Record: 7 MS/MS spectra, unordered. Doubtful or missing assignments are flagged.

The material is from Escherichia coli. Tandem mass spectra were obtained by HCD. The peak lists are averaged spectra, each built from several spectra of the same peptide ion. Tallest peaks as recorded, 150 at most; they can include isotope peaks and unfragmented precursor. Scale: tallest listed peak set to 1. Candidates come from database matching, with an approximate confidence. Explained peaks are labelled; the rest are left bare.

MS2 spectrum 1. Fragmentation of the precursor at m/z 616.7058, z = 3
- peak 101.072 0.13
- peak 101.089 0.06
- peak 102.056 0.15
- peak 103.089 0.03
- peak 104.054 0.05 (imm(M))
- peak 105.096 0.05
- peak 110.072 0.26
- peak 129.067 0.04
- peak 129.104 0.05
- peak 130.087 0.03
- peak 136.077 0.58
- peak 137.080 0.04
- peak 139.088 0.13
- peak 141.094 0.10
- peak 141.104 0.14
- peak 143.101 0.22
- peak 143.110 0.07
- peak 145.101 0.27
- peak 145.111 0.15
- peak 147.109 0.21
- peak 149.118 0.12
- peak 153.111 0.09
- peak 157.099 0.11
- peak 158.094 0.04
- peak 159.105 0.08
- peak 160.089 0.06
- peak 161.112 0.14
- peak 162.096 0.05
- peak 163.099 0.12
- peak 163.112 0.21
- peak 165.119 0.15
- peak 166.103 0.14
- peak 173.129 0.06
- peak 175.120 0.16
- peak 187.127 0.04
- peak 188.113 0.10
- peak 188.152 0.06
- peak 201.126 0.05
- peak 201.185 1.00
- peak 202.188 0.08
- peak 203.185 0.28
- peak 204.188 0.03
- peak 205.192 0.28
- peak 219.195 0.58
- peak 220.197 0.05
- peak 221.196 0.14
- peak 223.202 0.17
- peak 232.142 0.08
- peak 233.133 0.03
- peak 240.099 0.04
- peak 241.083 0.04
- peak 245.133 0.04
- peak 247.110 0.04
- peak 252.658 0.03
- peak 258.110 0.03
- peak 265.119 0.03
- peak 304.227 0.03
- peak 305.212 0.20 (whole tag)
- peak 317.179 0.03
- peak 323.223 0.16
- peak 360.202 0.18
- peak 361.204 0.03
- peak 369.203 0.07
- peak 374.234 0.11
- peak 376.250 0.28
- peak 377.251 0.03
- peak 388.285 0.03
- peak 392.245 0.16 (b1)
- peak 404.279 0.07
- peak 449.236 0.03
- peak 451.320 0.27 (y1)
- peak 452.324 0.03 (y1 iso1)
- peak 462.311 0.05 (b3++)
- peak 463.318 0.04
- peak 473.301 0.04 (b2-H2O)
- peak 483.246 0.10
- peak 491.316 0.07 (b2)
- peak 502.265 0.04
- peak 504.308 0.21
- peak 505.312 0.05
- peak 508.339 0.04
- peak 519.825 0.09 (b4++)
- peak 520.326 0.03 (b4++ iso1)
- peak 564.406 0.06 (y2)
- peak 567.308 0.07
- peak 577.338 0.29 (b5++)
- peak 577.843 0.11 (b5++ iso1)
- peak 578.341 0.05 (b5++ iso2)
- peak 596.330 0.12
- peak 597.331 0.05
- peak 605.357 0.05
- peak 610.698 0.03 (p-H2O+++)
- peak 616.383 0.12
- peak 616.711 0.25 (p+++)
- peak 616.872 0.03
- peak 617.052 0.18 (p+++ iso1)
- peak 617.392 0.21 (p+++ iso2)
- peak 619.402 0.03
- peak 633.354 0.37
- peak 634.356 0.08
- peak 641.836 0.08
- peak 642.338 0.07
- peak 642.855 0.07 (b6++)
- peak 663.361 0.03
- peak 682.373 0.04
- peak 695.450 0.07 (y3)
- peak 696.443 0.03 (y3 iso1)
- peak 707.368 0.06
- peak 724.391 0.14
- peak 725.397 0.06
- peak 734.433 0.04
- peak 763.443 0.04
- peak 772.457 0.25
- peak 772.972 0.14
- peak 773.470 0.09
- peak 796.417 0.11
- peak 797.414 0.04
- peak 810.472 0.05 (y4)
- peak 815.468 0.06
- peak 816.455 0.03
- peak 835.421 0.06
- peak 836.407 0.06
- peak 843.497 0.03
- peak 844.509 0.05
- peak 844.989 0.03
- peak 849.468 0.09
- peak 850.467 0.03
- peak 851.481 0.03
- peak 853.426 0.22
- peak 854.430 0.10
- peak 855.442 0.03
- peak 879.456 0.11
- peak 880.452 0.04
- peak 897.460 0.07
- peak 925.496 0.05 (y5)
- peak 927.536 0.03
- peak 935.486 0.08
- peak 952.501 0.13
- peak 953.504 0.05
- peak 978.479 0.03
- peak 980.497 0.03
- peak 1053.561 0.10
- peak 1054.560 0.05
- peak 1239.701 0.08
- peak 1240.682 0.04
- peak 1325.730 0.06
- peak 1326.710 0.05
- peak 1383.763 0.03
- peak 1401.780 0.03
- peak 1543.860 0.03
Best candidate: [iTRAQ8plex]-SVK[iTRAQ8plex]DDMLK[iTRAQ8plex]
Assignment confidence: high, 90%
Explained intensity: 16% | Backbone bonds with an ion: 7 of 7 | Species: Escherichia coli | Order not fixed by the main ion series: none

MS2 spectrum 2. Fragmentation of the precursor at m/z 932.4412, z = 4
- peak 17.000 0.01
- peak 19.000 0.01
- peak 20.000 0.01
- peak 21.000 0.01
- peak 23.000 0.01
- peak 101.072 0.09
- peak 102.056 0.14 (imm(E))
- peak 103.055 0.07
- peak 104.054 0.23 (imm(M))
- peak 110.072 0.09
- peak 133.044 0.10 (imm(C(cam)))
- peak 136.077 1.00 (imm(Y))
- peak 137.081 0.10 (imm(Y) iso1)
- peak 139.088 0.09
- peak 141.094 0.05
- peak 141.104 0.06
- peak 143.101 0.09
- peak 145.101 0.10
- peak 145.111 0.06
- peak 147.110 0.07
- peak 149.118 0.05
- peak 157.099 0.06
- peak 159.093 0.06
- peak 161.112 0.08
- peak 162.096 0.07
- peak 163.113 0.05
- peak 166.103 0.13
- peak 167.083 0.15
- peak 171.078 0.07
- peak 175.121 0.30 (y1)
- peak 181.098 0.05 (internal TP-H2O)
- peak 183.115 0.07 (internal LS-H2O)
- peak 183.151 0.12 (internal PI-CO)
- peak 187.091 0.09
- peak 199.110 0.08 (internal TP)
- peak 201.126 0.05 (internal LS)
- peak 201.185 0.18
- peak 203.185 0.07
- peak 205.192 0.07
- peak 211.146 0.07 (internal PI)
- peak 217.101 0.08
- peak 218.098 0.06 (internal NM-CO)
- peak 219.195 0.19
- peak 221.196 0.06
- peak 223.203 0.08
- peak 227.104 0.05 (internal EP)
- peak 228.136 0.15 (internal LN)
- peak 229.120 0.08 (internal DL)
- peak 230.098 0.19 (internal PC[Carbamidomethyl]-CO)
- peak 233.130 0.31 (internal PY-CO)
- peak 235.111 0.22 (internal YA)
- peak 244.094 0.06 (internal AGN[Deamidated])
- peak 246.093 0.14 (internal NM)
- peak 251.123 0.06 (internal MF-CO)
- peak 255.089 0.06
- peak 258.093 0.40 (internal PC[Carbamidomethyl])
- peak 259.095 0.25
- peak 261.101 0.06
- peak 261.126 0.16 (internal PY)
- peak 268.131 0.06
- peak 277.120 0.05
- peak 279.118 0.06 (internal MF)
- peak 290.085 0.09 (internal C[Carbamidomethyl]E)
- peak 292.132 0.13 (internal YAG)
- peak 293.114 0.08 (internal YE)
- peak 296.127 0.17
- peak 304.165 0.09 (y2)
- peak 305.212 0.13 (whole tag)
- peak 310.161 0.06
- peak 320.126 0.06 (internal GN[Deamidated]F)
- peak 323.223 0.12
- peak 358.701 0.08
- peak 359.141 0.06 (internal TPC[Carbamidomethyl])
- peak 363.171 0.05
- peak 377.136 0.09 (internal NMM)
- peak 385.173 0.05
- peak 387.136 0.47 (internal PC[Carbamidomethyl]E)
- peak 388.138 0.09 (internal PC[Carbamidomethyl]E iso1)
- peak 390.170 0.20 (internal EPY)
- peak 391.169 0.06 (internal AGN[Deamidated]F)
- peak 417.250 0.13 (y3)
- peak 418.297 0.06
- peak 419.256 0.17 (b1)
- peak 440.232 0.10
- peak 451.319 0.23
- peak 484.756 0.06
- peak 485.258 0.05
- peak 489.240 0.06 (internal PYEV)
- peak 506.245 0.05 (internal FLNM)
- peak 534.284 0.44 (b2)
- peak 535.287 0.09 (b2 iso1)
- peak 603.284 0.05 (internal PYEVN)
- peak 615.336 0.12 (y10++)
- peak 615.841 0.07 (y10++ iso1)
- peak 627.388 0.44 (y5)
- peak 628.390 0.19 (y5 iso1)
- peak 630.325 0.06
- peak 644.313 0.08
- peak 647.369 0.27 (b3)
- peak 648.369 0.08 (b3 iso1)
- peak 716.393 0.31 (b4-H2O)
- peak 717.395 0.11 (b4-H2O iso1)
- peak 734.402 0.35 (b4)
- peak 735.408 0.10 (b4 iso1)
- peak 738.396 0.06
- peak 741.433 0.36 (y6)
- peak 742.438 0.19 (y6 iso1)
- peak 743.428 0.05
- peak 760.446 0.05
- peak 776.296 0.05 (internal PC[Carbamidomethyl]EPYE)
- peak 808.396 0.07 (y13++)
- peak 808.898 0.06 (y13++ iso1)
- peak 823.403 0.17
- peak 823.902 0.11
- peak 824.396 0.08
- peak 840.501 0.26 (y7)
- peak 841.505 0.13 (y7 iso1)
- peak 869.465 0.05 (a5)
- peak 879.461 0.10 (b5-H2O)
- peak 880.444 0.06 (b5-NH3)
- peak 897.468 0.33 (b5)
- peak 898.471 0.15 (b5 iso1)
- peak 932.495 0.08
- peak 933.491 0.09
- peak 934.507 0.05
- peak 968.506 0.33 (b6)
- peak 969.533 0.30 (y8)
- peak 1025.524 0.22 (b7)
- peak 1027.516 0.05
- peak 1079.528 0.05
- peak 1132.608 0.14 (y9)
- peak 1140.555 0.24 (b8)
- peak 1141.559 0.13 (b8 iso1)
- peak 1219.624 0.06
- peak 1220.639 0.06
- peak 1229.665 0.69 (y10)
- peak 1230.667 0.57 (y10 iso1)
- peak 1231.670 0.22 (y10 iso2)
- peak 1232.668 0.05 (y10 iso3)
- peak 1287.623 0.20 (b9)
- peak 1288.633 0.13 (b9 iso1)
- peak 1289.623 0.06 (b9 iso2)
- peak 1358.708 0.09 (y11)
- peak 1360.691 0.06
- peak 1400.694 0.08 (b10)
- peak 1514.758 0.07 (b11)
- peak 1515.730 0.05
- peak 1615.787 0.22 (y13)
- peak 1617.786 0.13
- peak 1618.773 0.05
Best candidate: [iTRAQ8plex]-NDLSYAGN[Deamidated]FLNMMFSTPC[Carbamidomethyl]EPYEVNPILER
Assignment confidence: very high, 99%
Explained intensity: 73% | Backbone bonds with an ion: 22 of 28 | Species: Escherichia coli | Order not fixed by the main ion series: M12-T16, P17-C18, P25-I26

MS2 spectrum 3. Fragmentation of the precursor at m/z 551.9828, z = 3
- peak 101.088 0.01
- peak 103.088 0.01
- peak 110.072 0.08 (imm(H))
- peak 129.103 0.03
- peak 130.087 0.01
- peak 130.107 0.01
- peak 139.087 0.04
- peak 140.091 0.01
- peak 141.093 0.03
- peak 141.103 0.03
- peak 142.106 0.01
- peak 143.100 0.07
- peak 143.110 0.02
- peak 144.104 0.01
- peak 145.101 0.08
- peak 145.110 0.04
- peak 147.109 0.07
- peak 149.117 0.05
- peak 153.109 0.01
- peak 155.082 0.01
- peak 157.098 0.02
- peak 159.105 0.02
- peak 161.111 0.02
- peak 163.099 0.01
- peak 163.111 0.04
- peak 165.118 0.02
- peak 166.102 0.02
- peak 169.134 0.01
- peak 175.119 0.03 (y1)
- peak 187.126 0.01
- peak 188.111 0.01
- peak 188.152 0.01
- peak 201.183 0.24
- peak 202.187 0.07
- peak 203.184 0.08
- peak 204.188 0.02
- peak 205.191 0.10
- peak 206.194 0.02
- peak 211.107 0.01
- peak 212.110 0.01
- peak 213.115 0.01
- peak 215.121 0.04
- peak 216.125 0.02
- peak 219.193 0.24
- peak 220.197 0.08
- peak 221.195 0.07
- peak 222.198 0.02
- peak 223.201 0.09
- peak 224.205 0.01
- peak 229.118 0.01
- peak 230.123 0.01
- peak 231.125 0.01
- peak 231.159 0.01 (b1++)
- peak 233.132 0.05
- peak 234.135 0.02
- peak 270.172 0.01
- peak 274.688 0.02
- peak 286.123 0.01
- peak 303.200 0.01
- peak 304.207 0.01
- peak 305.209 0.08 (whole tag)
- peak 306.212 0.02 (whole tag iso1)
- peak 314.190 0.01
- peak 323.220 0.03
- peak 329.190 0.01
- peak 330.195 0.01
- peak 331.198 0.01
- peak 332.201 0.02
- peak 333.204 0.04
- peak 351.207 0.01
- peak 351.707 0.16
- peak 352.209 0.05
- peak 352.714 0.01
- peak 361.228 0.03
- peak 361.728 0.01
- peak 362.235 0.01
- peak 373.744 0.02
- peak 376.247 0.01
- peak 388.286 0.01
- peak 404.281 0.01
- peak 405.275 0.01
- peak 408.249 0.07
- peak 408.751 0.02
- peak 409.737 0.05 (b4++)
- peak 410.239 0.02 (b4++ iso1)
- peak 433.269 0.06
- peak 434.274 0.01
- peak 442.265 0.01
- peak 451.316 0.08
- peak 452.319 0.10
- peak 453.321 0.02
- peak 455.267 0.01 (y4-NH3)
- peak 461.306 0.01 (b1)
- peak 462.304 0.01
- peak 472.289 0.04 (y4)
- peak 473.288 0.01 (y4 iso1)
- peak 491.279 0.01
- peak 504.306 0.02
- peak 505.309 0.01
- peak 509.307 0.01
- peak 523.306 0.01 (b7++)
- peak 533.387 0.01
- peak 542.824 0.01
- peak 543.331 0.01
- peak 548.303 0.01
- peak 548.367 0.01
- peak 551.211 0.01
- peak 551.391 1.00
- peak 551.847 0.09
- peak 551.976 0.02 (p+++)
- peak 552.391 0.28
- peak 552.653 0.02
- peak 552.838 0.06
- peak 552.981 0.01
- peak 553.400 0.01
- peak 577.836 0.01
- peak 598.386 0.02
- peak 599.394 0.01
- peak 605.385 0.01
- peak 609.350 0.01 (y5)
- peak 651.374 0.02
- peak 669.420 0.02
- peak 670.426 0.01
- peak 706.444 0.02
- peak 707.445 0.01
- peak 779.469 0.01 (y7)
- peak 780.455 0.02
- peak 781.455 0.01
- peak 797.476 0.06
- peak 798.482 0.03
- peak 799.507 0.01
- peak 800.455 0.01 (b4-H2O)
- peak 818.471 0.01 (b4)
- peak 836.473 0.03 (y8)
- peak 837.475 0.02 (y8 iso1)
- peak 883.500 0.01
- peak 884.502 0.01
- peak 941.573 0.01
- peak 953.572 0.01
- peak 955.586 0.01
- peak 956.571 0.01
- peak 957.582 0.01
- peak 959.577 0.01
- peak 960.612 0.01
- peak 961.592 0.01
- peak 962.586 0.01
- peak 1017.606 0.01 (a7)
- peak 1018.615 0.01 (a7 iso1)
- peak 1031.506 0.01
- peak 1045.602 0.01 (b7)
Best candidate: [iTRAQ8plex]-RIEN[Deamidated]GGLHPVTR
Assignment confidence: high, 90%
Explained intensity: 9% | Backbone bonds with an ion: 6 of 11 | Species: Escherichia coli | Order not fixed by the main ion series: I2-N4, G6-L7, P9-T11

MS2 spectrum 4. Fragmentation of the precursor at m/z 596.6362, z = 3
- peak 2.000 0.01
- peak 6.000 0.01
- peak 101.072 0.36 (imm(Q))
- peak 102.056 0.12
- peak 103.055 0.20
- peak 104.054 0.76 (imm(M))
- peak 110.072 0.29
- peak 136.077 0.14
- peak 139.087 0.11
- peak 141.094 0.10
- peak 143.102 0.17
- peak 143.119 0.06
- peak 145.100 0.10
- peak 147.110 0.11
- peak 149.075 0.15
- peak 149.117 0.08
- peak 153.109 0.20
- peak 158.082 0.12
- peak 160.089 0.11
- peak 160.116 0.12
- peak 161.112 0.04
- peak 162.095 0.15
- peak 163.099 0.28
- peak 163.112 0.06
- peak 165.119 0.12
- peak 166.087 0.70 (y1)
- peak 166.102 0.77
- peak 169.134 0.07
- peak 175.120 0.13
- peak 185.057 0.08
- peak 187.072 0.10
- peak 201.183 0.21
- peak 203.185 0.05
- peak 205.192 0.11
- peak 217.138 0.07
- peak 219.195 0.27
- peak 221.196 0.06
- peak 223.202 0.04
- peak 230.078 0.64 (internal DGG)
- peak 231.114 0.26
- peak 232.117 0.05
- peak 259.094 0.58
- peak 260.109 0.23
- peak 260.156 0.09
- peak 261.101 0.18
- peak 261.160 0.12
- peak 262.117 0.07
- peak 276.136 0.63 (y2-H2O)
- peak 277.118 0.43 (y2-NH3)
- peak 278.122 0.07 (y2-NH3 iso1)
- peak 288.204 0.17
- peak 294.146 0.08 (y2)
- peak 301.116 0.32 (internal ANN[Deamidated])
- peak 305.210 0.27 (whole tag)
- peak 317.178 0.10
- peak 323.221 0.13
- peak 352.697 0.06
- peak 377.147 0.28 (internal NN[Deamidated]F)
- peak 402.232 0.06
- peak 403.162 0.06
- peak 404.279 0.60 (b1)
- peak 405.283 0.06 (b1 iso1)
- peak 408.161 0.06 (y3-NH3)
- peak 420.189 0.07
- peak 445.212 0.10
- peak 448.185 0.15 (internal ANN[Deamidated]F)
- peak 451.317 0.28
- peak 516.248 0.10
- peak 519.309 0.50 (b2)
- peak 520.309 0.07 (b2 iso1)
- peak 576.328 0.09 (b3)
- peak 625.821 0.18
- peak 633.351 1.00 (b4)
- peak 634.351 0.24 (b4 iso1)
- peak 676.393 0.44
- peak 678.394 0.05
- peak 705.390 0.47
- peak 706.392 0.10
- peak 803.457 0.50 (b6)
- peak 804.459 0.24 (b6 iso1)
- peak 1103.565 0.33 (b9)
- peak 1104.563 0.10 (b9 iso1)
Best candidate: [iTRAQ8plex]-VDGGAVANN[Deamidated]FLMQF
Assignment confidence: low, 50%
Competing matches: [iTRAQ8plex]-VDGGAVAN[Deamidated]NFLMQF (low, 50%)
The peaks do not settle the modification site.
Species: Escherichia coli

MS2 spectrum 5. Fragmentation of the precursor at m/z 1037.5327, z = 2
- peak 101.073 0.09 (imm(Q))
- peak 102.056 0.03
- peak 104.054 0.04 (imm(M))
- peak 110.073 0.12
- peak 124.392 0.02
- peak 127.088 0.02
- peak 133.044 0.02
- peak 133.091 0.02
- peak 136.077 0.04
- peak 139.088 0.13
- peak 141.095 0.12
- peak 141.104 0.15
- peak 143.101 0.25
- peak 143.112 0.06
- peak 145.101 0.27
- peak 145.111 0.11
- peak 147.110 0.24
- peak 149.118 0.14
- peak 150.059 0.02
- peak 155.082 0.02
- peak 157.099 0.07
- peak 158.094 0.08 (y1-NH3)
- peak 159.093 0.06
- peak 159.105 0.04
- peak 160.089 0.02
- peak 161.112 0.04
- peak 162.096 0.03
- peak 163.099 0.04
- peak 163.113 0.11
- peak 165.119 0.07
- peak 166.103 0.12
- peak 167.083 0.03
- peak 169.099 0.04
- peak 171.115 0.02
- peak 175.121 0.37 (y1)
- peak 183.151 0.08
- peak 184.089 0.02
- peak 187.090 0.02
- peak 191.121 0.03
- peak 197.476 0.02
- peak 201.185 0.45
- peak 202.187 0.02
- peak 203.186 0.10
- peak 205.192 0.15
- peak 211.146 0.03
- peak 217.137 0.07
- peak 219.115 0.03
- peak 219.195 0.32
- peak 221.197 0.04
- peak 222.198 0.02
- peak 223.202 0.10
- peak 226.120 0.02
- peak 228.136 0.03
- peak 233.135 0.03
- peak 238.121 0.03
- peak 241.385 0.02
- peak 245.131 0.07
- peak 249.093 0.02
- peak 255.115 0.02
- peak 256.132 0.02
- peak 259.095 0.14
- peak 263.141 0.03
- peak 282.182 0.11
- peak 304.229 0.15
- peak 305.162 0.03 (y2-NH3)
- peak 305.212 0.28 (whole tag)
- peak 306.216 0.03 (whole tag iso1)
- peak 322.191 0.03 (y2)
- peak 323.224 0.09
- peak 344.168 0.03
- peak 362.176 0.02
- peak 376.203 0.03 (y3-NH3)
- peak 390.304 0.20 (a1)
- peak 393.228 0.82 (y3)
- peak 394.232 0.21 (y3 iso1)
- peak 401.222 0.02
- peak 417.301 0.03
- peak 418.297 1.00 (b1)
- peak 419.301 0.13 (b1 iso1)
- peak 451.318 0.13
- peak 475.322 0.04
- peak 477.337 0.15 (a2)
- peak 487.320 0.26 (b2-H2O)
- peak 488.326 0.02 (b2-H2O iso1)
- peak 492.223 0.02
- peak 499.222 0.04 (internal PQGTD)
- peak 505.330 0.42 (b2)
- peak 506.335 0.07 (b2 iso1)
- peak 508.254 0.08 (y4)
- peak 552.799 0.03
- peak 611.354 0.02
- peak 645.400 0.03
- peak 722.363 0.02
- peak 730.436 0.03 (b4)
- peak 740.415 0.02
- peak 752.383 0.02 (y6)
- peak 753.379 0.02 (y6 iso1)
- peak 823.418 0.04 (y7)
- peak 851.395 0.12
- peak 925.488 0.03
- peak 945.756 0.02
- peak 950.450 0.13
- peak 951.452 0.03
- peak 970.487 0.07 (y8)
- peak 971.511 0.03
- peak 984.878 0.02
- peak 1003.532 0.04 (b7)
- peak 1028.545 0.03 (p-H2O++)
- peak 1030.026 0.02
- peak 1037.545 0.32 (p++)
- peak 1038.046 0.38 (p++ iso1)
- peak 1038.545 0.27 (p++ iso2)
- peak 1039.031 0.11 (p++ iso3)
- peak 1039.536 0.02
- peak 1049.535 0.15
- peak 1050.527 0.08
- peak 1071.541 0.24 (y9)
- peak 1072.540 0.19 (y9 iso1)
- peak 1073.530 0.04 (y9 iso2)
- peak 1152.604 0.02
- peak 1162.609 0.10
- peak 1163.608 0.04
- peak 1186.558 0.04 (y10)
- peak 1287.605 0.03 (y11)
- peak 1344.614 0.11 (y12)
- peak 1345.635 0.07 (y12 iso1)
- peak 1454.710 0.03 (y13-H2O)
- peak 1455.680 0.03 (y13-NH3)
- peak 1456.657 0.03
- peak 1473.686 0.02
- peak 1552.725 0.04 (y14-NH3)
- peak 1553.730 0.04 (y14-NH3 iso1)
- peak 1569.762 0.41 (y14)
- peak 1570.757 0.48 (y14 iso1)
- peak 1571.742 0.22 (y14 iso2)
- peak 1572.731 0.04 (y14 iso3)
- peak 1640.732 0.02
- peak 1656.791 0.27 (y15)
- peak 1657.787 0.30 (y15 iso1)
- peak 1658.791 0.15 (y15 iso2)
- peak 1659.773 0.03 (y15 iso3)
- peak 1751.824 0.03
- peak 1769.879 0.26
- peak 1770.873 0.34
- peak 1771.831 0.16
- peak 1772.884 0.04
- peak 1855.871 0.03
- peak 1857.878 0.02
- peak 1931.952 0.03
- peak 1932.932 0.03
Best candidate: [iTRAQ8plex]-LSPQGTDTFAMLDAFR
Assignment confidence: very high, 99%
Explained intensity: 55% | Backbone bonds with an ion: 13 of 15 | Species: Escherichia coli | Order not fixed by the main ion series: P3-Q4, M11-L12

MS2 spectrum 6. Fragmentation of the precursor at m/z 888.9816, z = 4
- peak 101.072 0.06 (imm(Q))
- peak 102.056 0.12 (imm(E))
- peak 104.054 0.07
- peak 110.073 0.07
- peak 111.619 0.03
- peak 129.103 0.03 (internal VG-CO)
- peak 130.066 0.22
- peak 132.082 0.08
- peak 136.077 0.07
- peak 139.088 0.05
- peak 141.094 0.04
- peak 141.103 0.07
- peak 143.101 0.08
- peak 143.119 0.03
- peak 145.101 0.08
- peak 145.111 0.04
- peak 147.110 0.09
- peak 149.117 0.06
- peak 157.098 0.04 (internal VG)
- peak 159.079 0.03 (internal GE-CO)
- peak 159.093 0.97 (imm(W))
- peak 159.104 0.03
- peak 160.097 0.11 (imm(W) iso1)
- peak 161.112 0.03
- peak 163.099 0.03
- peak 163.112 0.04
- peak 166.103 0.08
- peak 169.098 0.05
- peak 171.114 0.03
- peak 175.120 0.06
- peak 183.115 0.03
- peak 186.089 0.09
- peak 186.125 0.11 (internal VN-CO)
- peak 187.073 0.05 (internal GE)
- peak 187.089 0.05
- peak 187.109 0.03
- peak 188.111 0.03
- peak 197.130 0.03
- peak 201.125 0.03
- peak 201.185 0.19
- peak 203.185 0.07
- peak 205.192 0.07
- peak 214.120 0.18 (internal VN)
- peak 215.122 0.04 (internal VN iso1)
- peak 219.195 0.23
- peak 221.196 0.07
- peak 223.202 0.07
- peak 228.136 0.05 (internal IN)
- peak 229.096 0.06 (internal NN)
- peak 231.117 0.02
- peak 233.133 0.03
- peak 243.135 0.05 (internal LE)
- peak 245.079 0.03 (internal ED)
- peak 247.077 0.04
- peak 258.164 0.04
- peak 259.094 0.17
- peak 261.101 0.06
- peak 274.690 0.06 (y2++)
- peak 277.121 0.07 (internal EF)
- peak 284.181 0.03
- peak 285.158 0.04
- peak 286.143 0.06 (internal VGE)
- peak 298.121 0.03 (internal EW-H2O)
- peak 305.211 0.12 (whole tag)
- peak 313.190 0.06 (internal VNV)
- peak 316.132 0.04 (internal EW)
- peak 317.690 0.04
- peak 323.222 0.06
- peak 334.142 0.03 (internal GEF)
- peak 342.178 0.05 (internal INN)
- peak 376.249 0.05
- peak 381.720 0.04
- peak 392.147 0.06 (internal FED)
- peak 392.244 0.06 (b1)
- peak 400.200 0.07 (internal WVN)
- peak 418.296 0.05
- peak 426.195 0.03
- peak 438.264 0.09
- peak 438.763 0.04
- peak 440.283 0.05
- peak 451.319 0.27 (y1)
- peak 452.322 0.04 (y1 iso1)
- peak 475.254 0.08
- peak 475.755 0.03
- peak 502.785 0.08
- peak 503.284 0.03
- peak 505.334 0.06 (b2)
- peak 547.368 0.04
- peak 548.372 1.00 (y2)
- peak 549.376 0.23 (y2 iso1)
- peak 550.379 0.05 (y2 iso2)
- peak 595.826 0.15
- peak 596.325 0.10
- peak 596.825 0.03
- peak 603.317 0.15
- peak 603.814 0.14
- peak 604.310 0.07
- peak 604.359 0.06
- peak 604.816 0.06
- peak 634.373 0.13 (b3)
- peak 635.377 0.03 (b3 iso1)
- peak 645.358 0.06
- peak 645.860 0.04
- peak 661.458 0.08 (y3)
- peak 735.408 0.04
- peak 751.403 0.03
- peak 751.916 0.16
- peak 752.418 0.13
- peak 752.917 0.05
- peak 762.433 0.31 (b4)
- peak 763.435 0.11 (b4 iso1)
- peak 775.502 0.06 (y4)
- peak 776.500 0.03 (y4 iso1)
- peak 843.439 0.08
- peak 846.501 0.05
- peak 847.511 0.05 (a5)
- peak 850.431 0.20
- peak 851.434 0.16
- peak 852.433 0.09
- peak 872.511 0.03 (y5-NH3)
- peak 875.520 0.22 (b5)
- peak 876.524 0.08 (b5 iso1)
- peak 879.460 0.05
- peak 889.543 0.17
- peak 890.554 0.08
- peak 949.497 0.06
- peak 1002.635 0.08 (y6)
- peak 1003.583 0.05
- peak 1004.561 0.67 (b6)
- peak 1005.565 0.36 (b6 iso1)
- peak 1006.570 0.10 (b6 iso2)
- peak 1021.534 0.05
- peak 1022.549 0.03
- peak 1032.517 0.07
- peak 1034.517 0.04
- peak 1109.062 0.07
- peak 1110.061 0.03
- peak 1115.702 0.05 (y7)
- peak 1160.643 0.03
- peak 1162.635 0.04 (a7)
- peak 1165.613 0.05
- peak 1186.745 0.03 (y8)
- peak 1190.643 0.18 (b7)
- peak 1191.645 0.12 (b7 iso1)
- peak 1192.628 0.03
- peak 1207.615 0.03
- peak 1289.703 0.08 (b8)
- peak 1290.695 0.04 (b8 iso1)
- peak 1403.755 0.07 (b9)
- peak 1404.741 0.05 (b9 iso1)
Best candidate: [iTRAQ8plex]-SLEQIEWVNVVGEFEDSTALINNLPK[iTRAQ8plex]
Assignment confidence: very high, 99%
Explained intensity: 54% | Backbone bonds with an ion: 16 of 25 | Species: Escherichia coli | Order not fixed by the main ion series: V10-T18, I21-N22

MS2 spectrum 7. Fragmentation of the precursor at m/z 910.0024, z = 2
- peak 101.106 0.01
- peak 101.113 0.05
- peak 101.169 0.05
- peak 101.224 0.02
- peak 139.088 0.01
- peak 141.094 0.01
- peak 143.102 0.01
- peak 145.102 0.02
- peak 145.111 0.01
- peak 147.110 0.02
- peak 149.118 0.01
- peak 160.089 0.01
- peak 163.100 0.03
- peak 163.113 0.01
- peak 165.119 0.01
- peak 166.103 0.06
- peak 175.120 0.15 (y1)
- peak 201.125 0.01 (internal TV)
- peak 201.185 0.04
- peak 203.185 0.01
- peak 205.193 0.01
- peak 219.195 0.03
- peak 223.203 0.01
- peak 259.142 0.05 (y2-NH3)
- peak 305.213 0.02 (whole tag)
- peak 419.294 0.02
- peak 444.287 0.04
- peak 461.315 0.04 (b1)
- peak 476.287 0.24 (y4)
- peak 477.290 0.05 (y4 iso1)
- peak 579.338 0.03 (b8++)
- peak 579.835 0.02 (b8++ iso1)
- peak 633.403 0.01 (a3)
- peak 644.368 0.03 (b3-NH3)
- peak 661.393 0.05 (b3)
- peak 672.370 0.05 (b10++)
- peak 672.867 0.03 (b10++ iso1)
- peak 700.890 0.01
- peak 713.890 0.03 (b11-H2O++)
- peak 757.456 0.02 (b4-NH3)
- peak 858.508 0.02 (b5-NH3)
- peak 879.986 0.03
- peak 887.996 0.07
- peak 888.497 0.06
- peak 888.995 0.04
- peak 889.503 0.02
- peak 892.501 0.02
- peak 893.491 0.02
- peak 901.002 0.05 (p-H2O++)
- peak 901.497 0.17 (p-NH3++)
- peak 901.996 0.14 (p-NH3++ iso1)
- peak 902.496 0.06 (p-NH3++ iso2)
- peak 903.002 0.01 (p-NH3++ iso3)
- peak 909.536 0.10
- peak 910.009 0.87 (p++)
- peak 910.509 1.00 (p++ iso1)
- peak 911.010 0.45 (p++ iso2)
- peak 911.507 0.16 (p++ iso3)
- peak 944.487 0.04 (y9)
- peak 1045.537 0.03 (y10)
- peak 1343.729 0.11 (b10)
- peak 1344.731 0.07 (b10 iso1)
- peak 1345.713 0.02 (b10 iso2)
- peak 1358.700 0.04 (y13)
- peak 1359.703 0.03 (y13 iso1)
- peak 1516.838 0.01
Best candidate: [iTRAQ8plex]-RAEITPANADTVTR
Assignment confidence: very high, 99%
Explained intensity: 82% | Backbone bonds with an ion: 7 of 13 | Species: Escherichia coli | Order not fixed by the main ion series: A2-E3, P6-N8, A9-D10, T11-T13